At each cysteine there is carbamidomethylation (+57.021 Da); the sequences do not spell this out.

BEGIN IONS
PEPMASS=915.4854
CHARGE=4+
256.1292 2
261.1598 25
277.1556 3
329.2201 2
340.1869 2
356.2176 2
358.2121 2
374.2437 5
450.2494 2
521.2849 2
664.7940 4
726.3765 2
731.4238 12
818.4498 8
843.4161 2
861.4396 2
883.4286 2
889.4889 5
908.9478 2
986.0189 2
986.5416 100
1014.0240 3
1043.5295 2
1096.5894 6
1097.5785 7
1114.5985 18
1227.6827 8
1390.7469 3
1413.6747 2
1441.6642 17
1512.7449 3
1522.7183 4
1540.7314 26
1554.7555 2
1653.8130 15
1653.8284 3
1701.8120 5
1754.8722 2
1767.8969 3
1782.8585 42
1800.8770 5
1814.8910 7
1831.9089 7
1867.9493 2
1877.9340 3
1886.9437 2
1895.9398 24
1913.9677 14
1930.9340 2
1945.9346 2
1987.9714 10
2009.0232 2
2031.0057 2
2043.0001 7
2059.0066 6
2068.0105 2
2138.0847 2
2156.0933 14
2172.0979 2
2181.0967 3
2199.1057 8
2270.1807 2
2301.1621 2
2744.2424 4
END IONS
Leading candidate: FLIPLETERPM(+15.99)ENDLVLELYLQPASPLAAGFR - confident, 99%
PTMs: oxidation on M11 | Elemental formula: C168H264N40O49S | Theoretical neutral mass: 3657.9117 Da | Error: +0.2 ppm | Explained intensity: 58% | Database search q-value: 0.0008 | Residues the ladder does not order: F1-L2, P4-D14, P26-L27, A29-R32
Peak annotations: int. PAS 256.1292, b2+ 261.1598, int. LY 277.1556, int. PLE 340.1869, int. LEL 356.2176, b3+ 374.2437, y4+ 450.2494, y5+ 521.2849, int. PLETER 726.3765, y7+ 731.4238, y8+ 818.4498, y9+ 889.4889, y10+ 986.5416, b17++ 1014.0240, y11-H2O+ 1096.5894, y11-NH3+ 1097.5785, y11+ 1114.5985, y12+ 1227.6827, y13+ 1390.7469, b14+ 1701.8120, b15+ 1814.8910, b16-H2O+ 1895.9398, b16+ 1913.9677, b17-H2O+ 2009.0232, b18-H2O+ 2138.0847, b18+ 2156.0933

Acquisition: The origin of the sample is Arabidopsis thaliana. Sample details: strain: Col-0; material: root; treatment: biotin 150 µM, 1 h; extract: streptavidin pull-down of biotinylated proteins. Proteolysis: trypsin. Spectra were acquired on Q Exactive HF. Fragments with a clear isotope pattern were recalculated as singly charged ions.